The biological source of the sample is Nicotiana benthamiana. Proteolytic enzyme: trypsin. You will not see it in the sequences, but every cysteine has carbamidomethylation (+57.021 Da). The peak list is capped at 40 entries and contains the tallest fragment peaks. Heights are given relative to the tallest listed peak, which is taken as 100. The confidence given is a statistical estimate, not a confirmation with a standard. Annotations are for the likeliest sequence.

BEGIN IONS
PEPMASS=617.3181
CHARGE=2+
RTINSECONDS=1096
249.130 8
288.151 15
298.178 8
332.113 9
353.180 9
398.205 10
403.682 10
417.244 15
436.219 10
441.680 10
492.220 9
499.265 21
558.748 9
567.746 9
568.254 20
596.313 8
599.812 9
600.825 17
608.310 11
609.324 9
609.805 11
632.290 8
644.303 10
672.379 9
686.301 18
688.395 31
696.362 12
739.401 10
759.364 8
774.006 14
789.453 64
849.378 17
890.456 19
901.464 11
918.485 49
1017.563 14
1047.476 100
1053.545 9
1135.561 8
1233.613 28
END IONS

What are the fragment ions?
288.151: a3
417.244: y3
608.310: p-H2O^2
686.301: b7-H2O
688.395: y6
901.464: y8-NH3
918.485: y8
1017.563: y9

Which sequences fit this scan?
DTVETSALIER
Chance of being right: 99%

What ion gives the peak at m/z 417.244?
You are looking at y3 at m/z 417.244, which corresponds to the last 3 residues (IER), charge 1+.

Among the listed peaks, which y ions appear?
y3, y6, y8 and y9.

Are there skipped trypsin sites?
None were missed.

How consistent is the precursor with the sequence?
Expected m/z 617.3197; deviation -2.6 ppm.